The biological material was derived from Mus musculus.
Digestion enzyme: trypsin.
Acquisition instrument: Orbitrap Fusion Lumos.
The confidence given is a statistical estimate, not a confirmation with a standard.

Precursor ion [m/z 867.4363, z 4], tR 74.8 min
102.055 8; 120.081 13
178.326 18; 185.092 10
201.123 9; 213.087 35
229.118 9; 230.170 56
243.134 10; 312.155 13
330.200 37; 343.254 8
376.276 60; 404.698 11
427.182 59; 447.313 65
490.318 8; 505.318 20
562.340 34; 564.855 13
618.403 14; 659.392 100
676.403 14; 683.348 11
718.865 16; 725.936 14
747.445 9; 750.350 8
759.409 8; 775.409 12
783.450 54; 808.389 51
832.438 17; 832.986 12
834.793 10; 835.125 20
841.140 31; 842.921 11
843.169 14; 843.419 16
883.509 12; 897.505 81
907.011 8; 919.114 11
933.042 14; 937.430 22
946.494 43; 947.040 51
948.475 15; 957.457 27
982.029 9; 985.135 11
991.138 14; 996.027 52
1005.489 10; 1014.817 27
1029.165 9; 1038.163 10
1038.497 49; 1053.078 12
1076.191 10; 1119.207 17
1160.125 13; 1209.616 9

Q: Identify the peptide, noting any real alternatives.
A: [TMT6plex]-LEGELK[TMT6plex]GPS[Phospho]VDVEVPDVDLEC[Methylthio]PDAK[TMT6plex]
Match probability: 99%

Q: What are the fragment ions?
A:
y4+ 659.392
b13-H3PO4++ 897.505
y2+ 447.313
y1+ 376.276
PDVD internal 427.182
tag ion 230.170
b11-H3PO4++ 783.450
b14++ 996.027
b14-H3PO4++ 947.040
y5+ 808.389
b13++ 946.494
y4++ 330.200
PD internal 213.087
y3+ 562.340
y6+ 937.430
b11++ 832.438
b10-H3PO4++ 725.936
b9-H3PO4++ 676.403
VPD internal 312.155
b18-H3PO4++ 1160.125
b6++ 564.855
b16-H3PO4++ 1053.078
b12-H3PO4++ 832.986
y5++ 404.698
PD-CO internal 185.092
EL internal 243.134
VE-CO internal 201.123
VE internal 229.118
immonium E 102.055
b1+ 343.254

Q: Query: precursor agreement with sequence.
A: Calc. m/z 867.4390, error -3.1 ppm.

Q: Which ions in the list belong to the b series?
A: b1, b6, b11, b13 and b14.

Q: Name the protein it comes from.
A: AHNAK nucleoprotein (Ahnak, E9Q616), residues 1992 to 2016.

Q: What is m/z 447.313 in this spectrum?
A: m/z 447.313 is identified as y2+, representing the last 2 residues (AK), charge 1+.